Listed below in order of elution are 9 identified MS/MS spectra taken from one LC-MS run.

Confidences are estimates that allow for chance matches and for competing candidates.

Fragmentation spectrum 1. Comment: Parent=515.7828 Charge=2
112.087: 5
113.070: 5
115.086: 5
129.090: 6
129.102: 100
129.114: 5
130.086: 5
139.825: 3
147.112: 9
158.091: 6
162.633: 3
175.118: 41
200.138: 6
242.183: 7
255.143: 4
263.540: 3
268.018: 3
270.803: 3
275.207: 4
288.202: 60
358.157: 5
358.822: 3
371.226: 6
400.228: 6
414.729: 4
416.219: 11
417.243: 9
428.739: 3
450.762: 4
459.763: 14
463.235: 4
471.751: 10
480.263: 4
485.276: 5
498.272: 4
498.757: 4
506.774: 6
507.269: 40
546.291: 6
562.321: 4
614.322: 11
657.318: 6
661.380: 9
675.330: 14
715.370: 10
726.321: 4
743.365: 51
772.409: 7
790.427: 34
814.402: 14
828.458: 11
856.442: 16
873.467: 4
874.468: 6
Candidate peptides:
1) AKREEELR (prob. 0.99)
Matched intensity: 55%
Bond coverage: 7 of 7
Species: Homo sapiens
Fragment assignments:
112.087: 5 <immonium R-NH3>
113.070: 5 <n/a>
115.086: 5 <n/a>
129.090: 6 <n/a>
129.102: 100 <n/a>
129.114: 5 <immonium R>
130.086: 5 <n/a>
139.825: 3 <n/a>
147.112: 9 <n/a>
158.091: 6 <y1-NH3>
162.633: 3 <n/a>
175.118: 41 <y1>
200.138: 6 <b2>
242.183: 7 <n/a>
255.143: 4 <n/a>
263.540: 3 <n/a>
268.018: 3 <n/a>
270.803: 3 <n/a>
275.207: 4 <n/a>
288.202: 60 <y2>
358.157: 5 <n/a>
358.822: 3 <n/a>
371.226: 6 <n/a>
400.228: 6 <n/a>
414.729: 4 <n/a>
416.219: 11 <y6^2+>
417.243: 9 <y3>
428.739: 3 <n/a>
450.762: 4 <n/a>
459.763: 14 <n/a>
463.235: 4 <n/a>
471.751: 10 <y7-NH3^2+>
480.263: 4 <y7^2+>
485.276: 5 <b4>
498.272: 4 <n/a>
498.757: 4 <n/a>
506.774: 6 <parent-H2O^2+>
507.269: 40 <parent-NH3^2+>
546.291: 6 <y4>
562.321: 4 <n/a>
614.322: 11 <b5>
657.318: 6 <y5-H2O>
661.380: 9 <n/a>
675.330: 14 <y5>
715.370: 10 <a6>
726.321: 4 <n/a>
743.365: 51 <b6>
772.409: 7 <n/a>
790.427: 34 <n/a>
814.402: 14 <y6-NH3>
828.458: 11 <a7>
856.442: 16 <b7>
873.467: 4 <n/a>
874.468: 6 <n/a>

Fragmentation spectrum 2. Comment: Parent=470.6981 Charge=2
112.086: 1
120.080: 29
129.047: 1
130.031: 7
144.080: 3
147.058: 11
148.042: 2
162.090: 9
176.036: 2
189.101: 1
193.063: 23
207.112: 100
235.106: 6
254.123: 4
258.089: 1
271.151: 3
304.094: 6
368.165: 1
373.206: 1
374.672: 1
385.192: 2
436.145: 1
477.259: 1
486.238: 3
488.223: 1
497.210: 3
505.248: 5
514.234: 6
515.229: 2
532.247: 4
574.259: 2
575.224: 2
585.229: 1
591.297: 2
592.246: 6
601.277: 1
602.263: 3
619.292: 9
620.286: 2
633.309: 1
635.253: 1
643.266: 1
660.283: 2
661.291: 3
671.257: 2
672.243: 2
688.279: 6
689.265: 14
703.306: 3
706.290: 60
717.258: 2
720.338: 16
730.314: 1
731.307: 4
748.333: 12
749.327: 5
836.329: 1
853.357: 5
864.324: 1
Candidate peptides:
1) SFNRNEC[+71.0371] (prob. 0.90)
Fragment assignments:
112.086: 1 <immonium R-NH3>
120.080: 29 <immonium F>
129.047: 1 <n/a>
130.031: 7 <n/a>
144.080: 3 <n/a>
147.058: 11 <n/a>
148.042: 2 <n/a>
162.090: 9 <n/a>
176.036: 2 <n/a>
189.101: 1 <n/a>
193.063: 23 <y1>
207.112: 100 <a2>
235.106: 6 <b2>
254.123: 4 <n/a>
258.089: 1 <n/a>
271.151: 3 <internal NR>
304.094: 6 <y2-H2O>
368.165: 1 <n/a>
373.206: 1 <n/a>
374.672: 1 <b6^2+>
385.192: 2 <internal NRN>
436.145: 1 <y3>
477.259: 1 <n/a>
486.238: 3 <n/a>
488.223: 1 <b4-NH3>
497.210: 3 <n/a>
505.248: 5 <b4>
514.234: 6 <internal NRNE>
515.229: 2 <n/a>
532.247: 4 <n/a>
574.259: 2 <n/a>
575.224: 2 <y4-NH3>
585.229: 1 <n/a>
591.297: 2 <a5>
592.246: 6 <y4>
601.277: 1 <b5-H2O>
602.263: 3 <b5-NH3>
619.292: 9 <b5>
620.286: 2 <n/a>
633.309: 1 <n/a>
635.253: 1 <n/a>
643.266: 1 <n/a>
660.283: 2 <n/a>
661.291: 3 <n/a>
671.257: 2 <n/a>
672.243: 2 <n/a>
688.279: 6 <y5-H2O>
689.265: 14 <y5-NH3>
703.306: 3 <n/a>
706.290: 60 <y5>
717.258: 2 <n/a>
720.338: 16 <a6>
730.314: 1 <n/a>
731.307: 4 <b6-NH3>
748.333: 12 <b6>
749.327: 5 <n/a>
836.329: 1 <y6-NH3>
853.357: 5 <y6>
864.324: 1 <n/a>

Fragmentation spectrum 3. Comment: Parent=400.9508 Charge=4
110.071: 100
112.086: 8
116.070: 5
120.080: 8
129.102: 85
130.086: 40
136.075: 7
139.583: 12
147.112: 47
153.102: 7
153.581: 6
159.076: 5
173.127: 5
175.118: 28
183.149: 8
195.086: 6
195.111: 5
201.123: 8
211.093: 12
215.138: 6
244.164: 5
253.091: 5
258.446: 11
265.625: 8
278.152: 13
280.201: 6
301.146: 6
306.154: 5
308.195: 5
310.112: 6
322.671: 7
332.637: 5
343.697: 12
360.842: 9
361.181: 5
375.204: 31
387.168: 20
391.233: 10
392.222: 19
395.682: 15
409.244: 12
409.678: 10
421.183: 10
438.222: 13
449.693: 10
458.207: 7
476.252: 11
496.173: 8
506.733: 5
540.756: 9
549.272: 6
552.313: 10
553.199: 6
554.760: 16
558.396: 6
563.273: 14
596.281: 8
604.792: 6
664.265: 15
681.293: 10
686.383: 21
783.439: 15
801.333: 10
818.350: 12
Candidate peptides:
1) KGHDAGDHPPITPMK (prob. 0.99)
Matched intensity: 68%
Bond coverage: 8 of 14
Species: Homo sapiens
Fragment assignments:
110.071: 100 <immonium H>
112.086: 8 <n/a>
116.070: 5 <n/a>
120.080: 8 <n/a>
129.102: 85 <y1-H2O>
130.086: 40 <y1-NH3>
136.075: 7 <n/a>
139.583: 12 <n/a>
147.112: 47 <y1>
153.102: 7 <n/a>
153.581: 6 <b3-NH3^2+>
159.076: 5 <n/a>
173.127: 5 <n/a>
175.118: 28 <n/a>
183.149: 8 <n/a>
195.086: 6 <internal GH>
195.111: 5 <internal PP>
201.123: 8 <n/a>
211.093: 12 <b4-NH3^2+>
215.138: 6 <internal IT>
244.164: 5 <n/a>
253.091: 5 <internal HD>
258.446: 11 <n/a>
265.625: 8 <n/a>
278.152: 13 <y2>
280.201: 6 <n/a>
301.146: 6 <n/a>
306.154: 5 <b3-NH3>
308.195: 5 <internal PPI>
310.112: 6 <internal GHD>
322.671: 7 <n/a>
332.637: 5 <b7-NH3^2+>
343.697: 12 <y6^2+>
360.842: 9 <n/a>
361.181: 5 <n/a>
375.204: 31 <y3>
387.168: 20 <n/a>
391.233: 10 <n/a>
392.222: 19 <y7^2+>
395.682: 15 <n/a>
409.244: 12 <internal PPIT>
409.678: 10 <b8^2+>
421.183: 10 <b4-NH3>
438.222: 13 <n/a>
449.693: 10 <b9-NH3^2+>
458.207: 7 <b9^2+>
476.252: 11 <y4>
496.173: 8 <n/a>
506.733: 5 <b10^2+>
540.756: 9 <n/a>
549.272: 6 <n/a>
552.313: 10 <n/a>
553.199: 6 <n/a>
554.760: 16 <b11-NH3^2+>
558.396: 6 <n/a>
563.273: 14 <b11^2+>
596.281: 8 <n/a>
604.792: 6 <b12-H2O^2+>
664.265: 15 <b7-NH3>
681.293: 10 <b7>
686.383: 21 <y6>
783.439: 15 <y7>
801.333: 10 <n/a>
818.350: 12 <b8>

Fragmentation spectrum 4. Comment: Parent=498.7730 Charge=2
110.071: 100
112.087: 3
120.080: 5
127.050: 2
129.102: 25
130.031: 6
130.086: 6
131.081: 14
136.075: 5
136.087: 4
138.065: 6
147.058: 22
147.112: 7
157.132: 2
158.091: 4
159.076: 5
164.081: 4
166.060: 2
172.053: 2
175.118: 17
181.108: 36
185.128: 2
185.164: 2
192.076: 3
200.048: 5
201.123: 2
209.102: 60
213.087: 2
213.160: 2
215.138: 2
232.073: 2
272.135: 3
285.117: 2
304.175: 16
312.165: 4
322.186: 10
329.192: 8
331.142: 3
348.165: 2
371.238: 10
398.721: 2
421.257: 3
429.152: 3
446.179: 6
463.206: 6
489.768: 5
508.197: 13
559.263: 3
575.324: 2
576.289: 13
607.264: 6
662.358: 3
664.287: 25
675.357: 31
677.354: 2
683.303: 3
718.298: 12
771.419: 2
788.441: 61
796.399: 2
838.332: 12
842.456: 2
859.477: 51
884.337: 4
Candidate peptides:
1) HAIVIC[+71.0371]NR (prob. 0.90)
Species: Homo sapiens
Fragment assignments:
110.071: 100 <immonium H>
112.087: 3 <immonium R-NH3>
120.080: 5 <n/a>
127.050: 2 <n/a>
129.102: 25 <n/a>
130.031: 6 <n/a>
130.086: 6 <n/a>
131.081: 14 <n/a>
136.075: 5 <n/a>
136.087: 4 <n/a>
138.065: 6 <n/a>
147.058: 22 <n/a>
147.112: 7 <n/a>
157.132: 2 <internal AI-CO>
158.091: 4 <y1-NH3>
159.076: 5 <n/a>
164.081: 4 <n/a>
166.060: 2 <n/a>
172.053: 2 <n/a>
175.118: 17 <y1>
181.108: 36 <a2>
185.128: 2 <internal AI>
185.164: 2 <internal IV-CO>
192.076: 3 <n/a>
200.048: 5 <n/a>
201.123: 2 <n/a>
209.102: 60 <b2>
213.087: 2 <n/a>
213.160: 2 <internal IV>
215.138: 2 <n/a>
232.073: 2 <n/a>
272.135: 3 <y2-NH3>
285.117: 2 <n/a>
304.175: 16 <b3-H2O>
312.165: 4 <n/a>
322.186: 10 <b3>
329.192: 8 <n/a>
331.142: 3 <n/a>
348.165: 2 <n/a>
371.238: 10 <n/a>
398.721: 2 <n/a>
421.257: 3 <b4>
429.152: 3 <n/a>
446.179: 6 <y3-NH3>
463.206: 6 <y3>
489.768: 5 <parent-H2O^2+>
508.197: 13 <n/a>
559.263: 3 <y4-NH3>
575.324: 2 <n/a>
576.289: 13 <y4>
607.264: 6 <n/a>
662.358: 3 <n/a>
664.287: 25 <n/a>
675.357: 31 <y5>
677.354: 2 <n/a>
683.303: 3 <n/a>
718.298: 12 <n/a>
771.419: 2 <y6-NH3>
788.441: 61 <y6>
796.399: 2 <n/a>
838.332: 12 <n/a>
842.456: 2 <y7-NH3>
859.477: 51 <y7>
884.337: 4 <n/a>

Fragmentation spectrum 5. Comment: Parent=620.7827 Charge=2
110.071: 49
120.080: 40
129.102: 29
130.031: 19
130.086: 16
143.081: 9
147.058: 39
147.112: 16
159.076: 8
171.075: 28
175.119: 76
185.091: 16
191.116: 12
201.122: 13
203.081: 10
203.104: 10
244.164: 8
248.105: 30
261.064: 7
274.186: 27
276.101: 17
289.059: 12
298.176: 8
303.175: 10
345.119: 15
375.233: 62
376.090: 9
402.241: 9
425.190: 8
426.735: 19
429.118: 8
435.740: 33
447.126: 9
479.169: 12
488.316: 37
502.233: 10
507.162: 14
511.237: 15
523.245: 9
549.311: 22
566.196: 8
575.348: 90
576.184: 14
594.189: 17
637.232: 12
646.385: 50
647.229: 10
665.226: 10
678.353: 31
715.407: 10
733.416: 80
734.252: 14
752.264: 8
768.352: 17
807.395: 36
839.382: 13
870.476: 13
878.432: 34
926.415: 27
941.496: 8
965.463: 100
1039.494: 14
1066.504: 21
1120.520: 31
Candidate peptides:
1) C[+71.0371]TSAEEFVQR (prob. 0.90)
Species: Homo sapiens
Fragment assignments:
110.071: 49 <n/a>
120.080: 40 <immonium F>
129.102: 29 <n/a>
130.031: 19 <n/a>
130.086: 16 <n/a>
143.081: 9 <n/a>
147.058: 39 <a1>
147.112: 16 <n/a>
159.076: 8 <n/a>
171.075: 28 <n/a>
175.119: 76 <y1>
185.091: 16 <n/a>
191.116: 12 <n/a>
201.122: 13 <n/a>
203.081: 10 <n/a>
203.104: 10 <n/a>
244.164: 8 <n/a>
248.105: 30 <a2>
261.064: 7 <n/a>
274.186: 27 <n/a>
276.101: 17 <b2>
289.059: 12 <n/a>
298.176: 8 <n/a>
303.175: 10 <y2>
345.119: 15 <b3-H2O>
375.233: 62 <n/a>
376.090: 9 <n/a>
402.241: 9 <y3>
425.190: 8 <n/a>
426.735: 19 <n/a>
429.118: 8 <n/a>
435.740: 33 <n/a>
447.126: 9 <n/a>
479.169: 12 <n/a>
488.316: 37 <n/a>
502.233: 10 <n/a>
507.162: 14 <n/a>
511.237: 15 <n/a>
523.245: 9 <n/a>
549.311: 22 <y4>
566.196: 8 <n/a>
575.348: 90 <n/a>
576.184: 14 <n/a>
594.189: 17 <n/a>
637.232: 12 <n/a>
646.385: 50 <n/a>
647.229: 10 <n/a>
665.226: 10 <n/a>
678.353: 31 <y5>
715.407: 10 <n/a>
733.416: 80 <n/a>
734.252: 14 <n/a>
752.264: 8 <n/a>
768.352: 17 <n/a>
807.395: 36 <y6>
839.382: 13 <n/a>
870.476: 13 <n/a>
878.432: 34 <y7>
926.415: 27 <n/a>
941.496: 8 <n/a>
965.463: 100 <y8>
1039.494: 14 <n/a>
1066.504: 21 <y9>
1120.520: 31 <n/a>

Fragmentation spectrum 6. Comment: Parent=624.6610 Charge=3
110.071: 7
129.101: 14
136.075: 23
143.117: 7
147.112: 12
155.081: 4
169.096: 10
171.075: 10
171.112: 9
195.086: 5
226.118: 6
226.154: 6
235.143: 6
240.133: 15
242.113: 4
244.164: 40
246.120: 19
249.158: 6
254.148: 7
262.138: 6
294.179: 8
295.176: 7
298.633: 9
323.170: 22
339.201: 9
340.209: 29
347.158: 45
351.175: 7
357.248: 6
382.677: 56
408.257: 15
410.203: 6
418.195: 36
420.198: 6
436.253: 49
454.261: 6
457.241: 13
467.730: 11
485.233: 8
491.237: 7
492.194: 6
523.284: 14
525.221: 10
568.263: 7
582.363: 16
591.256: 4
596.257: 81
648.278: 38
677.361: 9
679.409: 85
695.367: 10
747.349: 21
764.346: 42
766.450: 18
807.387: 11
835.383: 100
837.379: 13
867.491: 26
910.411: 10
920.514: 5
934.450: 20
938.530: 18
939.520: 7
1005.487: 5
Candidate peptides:
1) HGGVC[+71.0371]APAAVATSPPGAIPK (prob. 0.90)
Species: Homo sapiens
Fragment assignments:
110.071: 7 <immonium H>
129.101: 14 <y1-H2O>
136.075: 23 <n/a>
143.117: 7 <internal AV-CO>
147.112: 12 <y1>
155.081: 4 <internal PG>
169.096: 10 <internal AP>
171.075: 10 <n/a>
171.112: 9 <internal AV>
195.086: 5 <b2>
226.118: 6 <internal PGA>
226.154: 6 <y2-H2O>
235.143: 6 <n/a>
240.133: 15 <internal APA>
242.113: 4 <n/a>
244.164: 40 <y2>
246.120: 19 <n/a>
249.158: 6 <n/a>
254.148: 7 <n/a>
262.138: 6 <n/a>
294.179: 8 <n/a>
295.176: 7 <n/a>
298.633: 9 <b6^2+>
323.170: 22 <internal PPGA>
339.201: 9 <internal PAAV>
340.209: 29 <y7^2+>
347.158: 45 <b7^2+>
351.175: 7 <b4>
357.248: 6 <y3>
382.677: 56 <b8^2+>
408.257: 15 <n/a>
410.203: 6 <n/a>
418.195: 36 <b9^2+>
420.198: 6 <n/a>
436.253: 49 <internal PPGAI>
454.261: 6 <n/a>
457.241: 13 <n/a>
467.730: 11 <b10^2+>
485.233: 8 <n/a>
491.237: 7 <n/a>
492.194: 6 <n/a>
523.284: 14 <n/a>
525.221: 10 <b5>
568.263: 7 <a6>
582.363: 16 <y6>
591.256: 4 <n/a>
596.257: 81 <b6>
648.278: 38 <n/a>
677.361: 9 <n/a>
679.409: 85 <y7>
695.367: 10 <n/a>
747.349: 21 <n/a>
764.346: 42 <b8>
766.450: 18 <n/a>
807.387: 11 <a9>
835.383: 100 <b9>
837.379: 13 <n/a>
867.491: 26 <y9>
910.411: 10 <n/a>
920.514: 5 <y10-H2O>
934.450: 20 <b10>
938.530: 18 <y10>
939.520: 7 <n/a>
1005.487: 5 <b11>
Likely co-fragmented peptide: EPLYVGVDDDK [z=2] - y2 262.138, y4 492.194, y5 591.256, y6 648.278, y7 747.349, y8 910.411

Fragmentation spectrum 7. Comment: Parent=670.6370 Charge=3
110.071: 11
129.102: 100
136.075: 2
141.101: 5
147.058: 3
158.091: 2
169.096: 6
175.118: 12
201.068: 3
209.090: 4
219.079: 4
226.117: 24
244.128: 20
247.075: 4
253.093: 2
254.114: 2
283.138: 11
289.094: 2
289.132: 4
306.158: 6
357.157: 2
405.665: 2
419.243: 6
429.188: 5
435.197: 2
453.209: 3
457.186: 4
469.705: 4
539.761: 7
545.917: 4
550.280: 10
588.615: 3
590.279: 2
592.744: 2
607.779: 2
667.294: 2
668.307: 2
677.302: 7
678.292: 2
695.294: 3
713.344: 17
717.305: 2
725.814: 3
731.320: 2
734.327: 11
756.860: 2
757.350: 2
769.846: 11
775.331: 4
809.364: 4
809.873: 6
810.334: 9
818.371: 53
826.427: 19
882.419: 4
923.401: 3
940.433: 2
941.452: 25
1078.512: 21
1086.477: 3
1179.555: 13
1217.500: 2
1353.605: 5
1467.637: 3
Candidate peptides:
1) MDKPANC[+71.0371]THDLYMIMR (prob. 0.90)
Species: Homo sapiens
Fragment assignments:
110.071: 11 <immonium H>
129.102: 100 <n/a>
136.075: 2 <immonium Y>
141.101: 5 <internal PA-CO>
147.058: 3 <n/a>
158.091: 2 <y1-NH3>
169.096: 6 <internal PA>
175.118: 12 <y1>
201.068: 3 <n/a>
209.090: 4 <n/a>
219.079: 4 <a2>
226.117: 24 <n/a>
244.128: 20 <internal DK>
247.075: 4 <b2>
253.093: 2 <internal HD>
254.114: 2 <n/a>
283.138: 11 <internal PAN>
289.094: 2 <internal NC[+71.0371]>
289.132: 4 <y2-NH3>
306.158: 6 <y2>
357.157: 2 <b3-H2O>
405.665: 2 <n/a>
419.243: 6 <y3>
429.188: 5 <n/a>
435.197: 2 <n/a>
453.209: 3 <n/a>
457.186: 4 <internal PANC[+71.0371]>
469.705: 4 <n/a>
539.761: 7 <y8^2+>
545.917: 4 <y13^3+>
550.280: 10 <y4>
588.615: 3 <y14^3+>
590.279: 2 <y9^2+>
592.744: 2 <b10^2+>
607.779: 2 <n/a>
667.294: 2 <n/a>
668.307: 2 <y10-H2O^2+>
677.302: 7 <y10^2+>
678.292: 2 <n/a>
695.294: 3 <internal PANC[+71.0371]TH>
713.344: 17 <y5>
717.305: 2 <n/a>
725.814: 3 <y11-NH3^2+>
731.320: 2 <n/a>
734.327: 11 <y11^2+>
756.860: 2 <n/a>
757.350: 2 <n/a>
769.846: 11 <y12^2+>
775.331: 4 <n/a>
809.364: 4 <y13-H2O^2+>
809.873: 6 <y13-H2O^2+ iso1>
810.334: 9 <n/a>
818.371: 53 <y13^2+>
826.427: 19 <y6>
882.419: 4 <y14^2+>
923.401: 3 <n/a>
940.433: 2 <n/a>
941.452: 25 <y7>
1078.512: 21 <y8>
1086.477: 3 <n/a>
1179.555: 13 <y9>
1217.500: 2 <n/a>
1353.605: 5 <y10>
1467.637: 3 <y11>

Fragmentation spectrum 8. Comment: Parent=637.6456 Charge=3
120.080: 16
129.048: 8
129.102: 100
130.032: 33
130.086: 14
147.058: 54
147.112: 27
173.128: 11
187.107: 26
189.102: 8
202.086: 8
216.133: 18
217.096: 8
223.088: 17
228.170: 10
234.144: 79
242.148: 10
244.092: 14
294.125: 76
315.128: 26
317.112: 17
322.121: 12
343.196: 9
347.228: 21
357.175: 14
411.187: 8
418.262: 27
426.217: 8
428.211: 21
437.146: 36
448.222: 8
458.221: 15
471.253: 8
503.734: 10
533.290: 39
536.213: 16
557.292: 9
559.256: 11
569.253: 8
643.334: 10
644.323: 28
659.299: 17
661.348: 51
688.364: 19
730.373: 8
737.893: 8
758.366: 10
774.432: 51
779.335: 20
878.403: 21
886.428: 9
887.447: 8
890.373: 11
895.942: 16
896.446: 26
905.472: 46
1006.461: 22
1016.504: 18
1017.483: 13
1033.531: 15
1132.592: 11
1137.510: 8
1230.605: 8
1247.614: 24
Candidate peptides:
1) C[+71.0371]FDVKDVQMLQDAISK (prob. 0.90)
Species: Homo sapiens
Fragment assignments:
120.080: 16 <immonium F>
129.048: 8 <n/a>
129.102: 100 <y1-H2O>
130.032: 33 <n/a>
130.086: 14 <y1-NH3>
147.058: 54 <a1>
147.112: 27 <y1>
173.128: 11 <n/a>
187.107: 26 <n/a>
189.102: 8 <n/a>
202.086: 8 <n/a>
216.133: 18 <y2-H2O>
217.096: 8 <n/a>
223.088: 17 <n/a>
228.170: 10 <internal VK>
234.144: 79 <y2>
242.148: 10 <internal LQ>
244.092: 14 <internal QD>
294.125: 76 <a2>
315.128: 26 <internal QDA>
317.112: 17 <n/a>
322.121: 12 <b2>
343.196: 9 <internal DVK>
347.228: 21 <y3>
357.175: 14 <internal LQD>
411.187: 8 <n/a>
418.262: 27 <y4>
426.217: 8 <n/a>
428.211: 21 <internal LQDA>
437.146: 36 <b3>
448.222: 8 <n/a>
458.221: 15 <internal DVKD>
471.253: 8 <internal KDVQ>
503.734: 10 <b8^2+>
533.290: 39 <y5>
536.213: 16 <b4>
557.292: 9 <n/a>
559.256: 11 <n/a>
569.253: 8 <b9^2+>
643.334: 10 <y6-H2O>
644.323: 28 <y6-NH3>
659.299: 17 <n/a>
661.348: 51 <y6>
688.364: 19 <y12^2+>
730.373: 8 <n/a>
737.893: 8 <y13^2+>
758.366: 10 <n/a>
774.432: 51 <y7>
779.335: 20 <b6>
878.403: 21 <b7>
886.428: 9 <n/a>
887.447: 8 <n/a>
890.373: 11 <n/a>
895.942: 16 <n/a>
896.446: 26 <n/a>
905.472: 46 <y8>
1006.461: 22 <b8>
1016.504: 18 <y9-NH3>
1017.483: 13 <n/a>
1033.531: 15 <y9>
1132.592: 11 <y10>
1137.510: 8 <b9>
1230.605: 8 <y11-NH3>
1247.614: 24 <y11>

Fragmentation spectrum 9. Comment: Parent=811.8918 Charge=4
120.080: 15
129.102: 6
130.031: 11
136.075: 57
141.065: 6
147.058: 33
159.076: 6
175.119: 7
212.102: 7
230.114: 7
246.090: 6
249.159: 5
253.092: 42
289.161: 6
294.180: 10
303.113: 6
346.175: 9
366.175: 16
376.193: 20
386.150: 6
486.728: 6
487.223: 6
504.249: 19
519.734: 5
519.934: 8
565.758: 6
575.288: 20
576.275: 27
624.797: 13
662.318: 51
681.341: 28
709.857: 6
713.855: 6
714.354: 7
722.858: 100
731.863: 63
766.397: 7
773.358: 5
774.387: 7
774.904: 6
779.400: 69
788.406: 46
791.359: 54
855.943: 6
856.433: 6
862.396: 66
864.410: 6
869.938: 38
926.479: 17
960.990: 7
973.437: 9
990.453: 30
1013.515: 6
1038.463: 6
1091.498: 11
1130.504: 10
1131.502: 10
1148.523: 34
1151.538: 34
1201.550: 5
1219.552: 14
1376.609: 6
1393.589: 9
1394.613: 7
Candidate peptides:
1) DHLGDNRTELPLTLYLC[+71.0371]AGTQAESAQSNR (prob. 0.90)
Species: Homo sapiens
Fragment assignments:
120.080: 15 <n/a>
129.102: 6 <n/a>
130.031: 11 <n/a>
136.075: 57 <immonium Y>
141.065: 6 <internal GT-H2O>
147.058: 33 <n/a>
159.076: 6 <internal GT>
175.119: 7 <y1>
212.102: 7 <b4^2+>
230.114: 7 <internal TQ>
246.090: 6 <internal C[+71.0371]A>
249.159: 5 <n/a>
253.092: 42 <b2>
289.161: 6 <y2>
294.180: 10 <n/a>
303.113: 6 <internal C[+71.0371]AG>
346.175: 9 <n/a>
366.175: 16 <b3>
376.193: 20 <y3>
386.150: 6 <n/a>
486.728: 6 <y9-H2O^2+>
487.223: 6 <y4-NH3>
504.249: 19 <y4>
519.734: 5 <b9^2+>
519.934: 8 <n/a>
565.758: 6 <y11-H2O^2+>
575.288: 20 <y5>
576.275: 27 <b10^2+>
624.797: 13 <b11^2+>
662.318: 51 <y6>
681.341: 28 <b12^2+>
709.857: 6 <n/a>
713.855: 6 <n/a>
714.354: 7 <n/a>
722.858: 100 <b13-H2O^2+>
731.863: 63 <b13^2+>
766.397: 7 <n/a>
773.358: 5 <n/a>
774.387: 7 <n/a>
774.904: 6 <n/a>
779.400: 69 <b14-H2O^2+>
788.406: 46 <b14^2+>
791.359: 54 <y7>
855.943: 6 <n/a>
856.433: 6 <n/a>
862.396: 66 <y8>
864.410: 6 <n/a>
869.938: 38 <b15^2+>
926.479: 17 <b16^2+>
960.990: 7 <n/a>
973.437: 9 <y9-NH3>
990.453: 30 <y9>
1013.515: 6 <n/a>
1038.463: 6 <b9>
1091.498: 11 <y10>
1130.504: 10 <y11-H2O>
1131.502: 10 <y11-NH3>
1148.523: 34 <y11>
1151.538: 34 <b10>
1201.550: 5 <y12-H2O>
1219.552: 14 <y12>
1376.609: 6 <n/a>
1393.589: 9 <n/a>
1394.613: 7 <n/a>

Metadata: Species: Homo sapiens. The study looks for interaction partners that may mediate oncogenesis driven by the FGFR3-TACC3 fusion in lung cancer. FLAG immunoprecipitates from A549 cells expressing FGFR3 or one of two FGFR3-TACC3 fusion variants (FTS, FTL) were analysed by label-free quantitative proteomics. Sample details: strain: A549; material: cell lysate immunoprecipitate; extract: anti-FLAG immunoprecipitation. Digestion protease: trypsin. Instrument: Orbitrap Exploris 480 (fragmentation by HCD).